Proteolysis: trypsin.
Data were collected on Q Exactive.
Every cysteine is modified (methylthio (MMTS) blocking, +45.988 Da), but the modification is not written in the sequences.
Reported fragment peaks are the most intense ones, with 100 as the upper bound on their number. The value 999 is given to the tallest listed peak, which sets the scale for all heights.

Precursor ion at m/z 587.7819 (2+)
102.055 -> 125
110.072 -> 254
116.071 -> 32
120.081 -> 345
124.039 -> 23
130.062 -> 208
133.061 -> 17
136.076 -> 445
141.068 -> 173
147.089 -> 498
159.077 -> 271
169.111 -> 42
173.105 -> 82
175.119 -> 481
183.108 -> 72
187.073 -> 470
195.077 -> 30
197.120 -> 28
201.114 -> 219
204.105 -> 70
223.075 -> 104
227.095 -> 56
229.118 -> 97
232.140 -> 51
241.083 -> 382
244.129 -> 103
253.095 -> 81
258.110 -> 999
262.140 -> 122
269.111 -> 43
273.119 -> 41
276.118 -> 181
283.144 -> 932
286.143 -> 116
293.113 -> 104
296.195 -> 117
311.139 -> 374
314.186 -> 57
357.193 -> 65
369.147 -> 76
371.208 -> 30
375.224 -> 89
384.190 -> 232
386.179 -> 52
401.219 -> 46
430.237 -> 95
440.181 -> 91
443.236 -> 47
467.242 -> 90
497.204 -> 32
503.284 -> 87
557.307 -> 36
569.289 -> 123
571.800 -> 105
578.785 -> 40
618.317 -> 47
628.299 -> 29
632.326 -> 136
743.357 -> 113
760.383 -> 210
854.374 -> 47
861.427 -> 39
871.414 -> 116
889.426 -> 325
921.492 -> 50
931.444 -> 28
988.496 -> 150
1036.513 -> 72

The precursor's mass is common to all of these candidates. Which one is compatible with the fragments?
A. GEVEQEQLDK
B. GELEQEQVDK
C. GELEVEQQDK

The answer is A.

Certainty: very high
Ions assigned: 262.14 = y2, 375.22 = y3, 503.28 = y4, 632.33 = y5, 760.38 = y6, 889.43 = y7, 988.50 = y8, 187.07 = b2, 286.14 = b3, 244.13 = y2-H2O, 743.36 = y6-NH3, 871.41 = y7-H2O, 159.08 = a2, 102.06 = Imm-E